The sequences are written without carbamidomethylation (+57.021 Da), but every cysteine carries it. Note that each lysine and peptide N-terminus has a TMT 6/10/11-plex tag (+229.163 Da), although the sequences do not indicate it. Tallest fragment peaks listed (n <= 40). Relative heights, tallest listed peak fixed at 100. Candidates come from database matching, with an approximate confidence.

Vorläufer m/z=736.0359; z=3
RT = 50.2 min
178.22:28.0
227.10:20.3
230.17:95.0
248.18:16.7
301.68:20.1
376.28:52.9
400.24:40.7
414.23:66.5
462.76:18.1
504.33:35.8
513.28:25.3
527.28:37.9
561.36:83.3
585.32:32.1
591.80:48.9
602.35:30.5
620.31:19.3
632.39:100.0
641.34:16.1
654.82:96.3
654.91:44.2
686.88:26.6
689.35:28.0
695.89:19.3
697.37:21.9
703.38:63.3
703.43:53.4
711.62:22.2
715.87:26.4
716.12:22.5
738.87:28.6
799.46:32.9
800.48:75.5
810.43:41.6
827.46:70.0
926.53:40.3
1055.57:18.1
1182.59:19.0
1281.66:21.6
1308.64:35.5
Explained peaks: 376.28 (y1) | 504.33 (y2) | 561.36 (y3) | 632.39 (y4) | 703.43 (y5) | 800.48 (y6) | 602.35 (b3) | 301.68 (b3++) | 827.46 (b5) | 414.23 (b5++) | 462.76 (b6++) | 527.28 (b7++) | 1182.59 (b8) | 591.80 (b8++) | 620.31 (b9++) | 926.53 (y8-H3PO4) | 1055.57 (y9-H3PO4) | 1281.66 (y11-H3PO4) | 641.34 (y11-H3PO4++) | 585.32 (b3-NH3) | 810.43 (b5-NH3) | 1308.64 (b10-H3PO4) | 654.82 (b10-H3PO4++) | 738.87 (b12-H3PO4++) | 799.46 (a5) | 703.38 (prec-H3PO4+++) | 227.10 (int(EP)) | 230.17 (whole tag)
Proposed peptides:
* RSEPQPEEGS[+79.9663]PAAGQK | 0.99
Elemental formula: C84[13C]8H151N24[15N]2O34P
Calculated monoisotopic mass: 2205.0833 Da
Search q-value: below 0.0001

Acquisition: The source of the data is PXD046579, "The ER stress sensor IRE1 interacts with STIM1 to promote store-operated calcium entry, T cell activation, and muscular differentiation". The specimen is from Mus musculus. Conditions of this sample: strain: mouse embryonic fibroblasts; material: cells; medium: 25 mM glucose medium; extract: Fe-NTA phosphopeptide enrichment; mixed genotypes: IRE1 knockout and IRE1 knockout with IRE1-HA re-expression. For digestion, trypsin was used. Tandem mass spectra were obtained on Orbitrap Fusion Lumos by means of HCD fragmentation.